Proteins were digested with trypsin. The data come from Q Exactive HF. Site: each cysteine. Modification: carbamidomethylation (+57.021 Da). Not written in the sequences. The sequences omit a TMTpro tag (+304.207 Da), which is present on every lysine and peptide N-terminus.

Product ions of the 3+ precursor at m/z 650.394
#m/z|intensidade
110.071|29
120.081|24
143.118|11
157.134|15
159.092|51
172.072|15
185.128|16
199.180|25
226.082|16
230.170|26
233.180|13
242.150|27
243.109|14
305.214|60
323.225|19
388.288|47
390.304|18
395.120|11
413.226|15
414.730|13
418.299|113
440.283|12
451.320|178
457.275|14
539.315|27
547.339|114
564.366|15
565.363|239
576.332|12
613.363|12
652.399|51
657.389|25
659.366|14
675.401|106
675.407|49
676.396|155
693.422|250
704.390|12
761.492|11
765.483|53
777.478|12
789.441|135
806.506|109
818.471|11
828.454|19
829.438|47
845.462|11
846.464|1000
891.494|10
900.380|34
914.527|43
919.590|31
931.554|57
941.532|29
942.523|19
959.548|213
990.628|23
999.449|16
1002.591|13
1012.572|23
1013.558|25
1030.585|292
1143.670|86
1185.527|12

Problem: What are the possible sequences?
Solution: IEQNGLALIQNK, very high, 99%

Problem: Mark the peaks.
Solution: 157.134 is int. LA-CO, 172.072 is int. NG, 185.128 is int. LA, 242.150 is int. IQ, 243.109 is int. QN, 305.214 is cleaved tag, 390.304 is a1, 418.299 is b1, 451.320 is y1, 547.339 is b2, 565.363 is y2, 657.389 is b3-H2O, 675.401 is b3, 675.407 is y3-H2O, 676.396 is y3-NH3, 693.422 is y3, 789.441 is b4, 806.506 is y4, 818.471 is a5, 828.454 is b5-H2O, 829.438 is b5-NH3, 846.464 is b5, 919.590 is y5, 931.554 is a6, 941.532 is b6-H2O, 942.523 is b6-NH3, 959.548 is b6, 990.628 is y6, 1002.591 is a7, 1012.572 is b7-H2O, 1013.558 is b7-NH3, 1030.585 is b7, 1143.670 is b8
Probably mixed in: SFLIWVNEEDHTR, charge 3, m/z 650.67; its peaks: 413.226 is y3, 539.315 is b2, 652.399 is b3, 765.483 is b4, 900.380 is y7, 999.449 is y8, 1185.527 is y9